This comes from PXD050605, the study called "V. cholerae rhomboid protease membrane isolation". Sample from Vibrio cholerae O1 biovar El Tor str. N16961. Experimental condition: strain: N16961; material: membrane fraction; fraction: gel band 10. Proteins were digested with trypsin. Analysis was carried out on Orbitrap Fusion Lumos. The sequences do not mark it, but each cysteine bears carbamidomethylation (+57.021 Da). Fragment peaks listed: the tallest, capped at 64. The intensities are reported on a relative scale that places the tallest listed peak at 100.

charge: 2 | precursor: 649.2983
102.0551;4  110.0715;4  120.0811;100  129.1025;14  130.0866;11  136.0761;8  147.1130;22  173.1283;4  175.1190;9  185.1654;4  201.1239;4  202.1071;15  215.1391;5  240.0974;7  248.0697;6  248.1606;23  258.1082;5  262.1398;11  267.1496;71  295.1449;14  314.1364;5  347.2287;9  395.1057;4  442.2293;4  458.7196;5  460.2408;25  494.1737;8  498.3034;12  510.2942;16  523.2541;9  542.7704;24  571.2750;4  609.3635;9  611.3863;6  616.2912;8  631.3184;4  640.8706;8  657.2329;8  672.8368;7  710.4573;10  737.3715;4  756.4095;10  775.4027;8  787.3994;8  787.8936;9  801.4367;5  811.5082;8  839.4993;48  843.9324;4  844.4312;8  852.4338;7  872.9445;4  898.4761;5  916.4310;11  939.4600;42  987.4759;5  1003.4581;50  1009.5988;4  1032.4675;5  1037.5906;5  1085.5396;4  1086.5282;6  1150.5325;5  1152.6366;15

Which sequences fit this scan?
FFSCM[+15.9949]VYVTK
Probability correct: 99%

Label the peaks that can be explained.
- y1, 147.1130
- y2, 248.1606
- y3, 347.2287
- y4, 510.2942
- y5, 609.3635
- y7, 916.4310
- y7++, 458.7196
- y8, 1003.4581
- y9, 1150.5325
- b2, 295.1449
- y1-H2O, 129.1025
- y1-NH3, 130.0866
- y7-CH4SO, 852.4338
- y8-CH4SO, 939.4600
- y9-CH4SO, 1086.5282
- a2, 267.1496
- internal VT-CO, 173.1283
- internal VT, 201.1239
- internal SC, 248.0697
- internal SCM[+15.9949], 395.1057
- internal SCM[+15.9949]V, 494.1737
- F immonium, 120.0811
- Y immonium, 136.0761
Apparently also in the isolation window: RLIDIVEPTDK, charge 2, m/z 649.87; its peaks: y2 262.1398, y4 460.2408, b4 498.3034, b5 611.3863, b6 710.4573, y7 801.4367, b7 839.4993, b10 1152.6366